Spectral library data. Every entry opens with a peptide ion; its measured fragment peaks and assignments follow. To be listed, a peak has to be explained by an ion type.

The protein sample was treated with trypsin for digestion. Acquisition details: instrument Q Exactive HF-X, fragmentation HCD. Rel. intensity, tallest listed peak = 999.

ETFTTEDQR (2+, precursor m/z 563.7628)
101.073 = 77 Q immonium
102.057 = 79 a(1)
120.083 = 999 F immonium
175.122 = 156 y(1)
203.105 = 254 a(2)
213.090 = 313 b(2)-H2O
221.132 = 248 TF-CO internal
231.098 = 168 b(2)
249.127 = 142 TF internal
286.155 = 73 y(2)-NH3
303.182 = 847 y(2)
360.160 = 115 b(3)-H2O
418.210 = 186 y(3)
461.210 = 117 b(4)-H2O
547.254 = 361 y(4)
648.303 = 790 y(5)
749.352 = 699 y(6)
896.422 = 420 y(7)
How sure: 0.99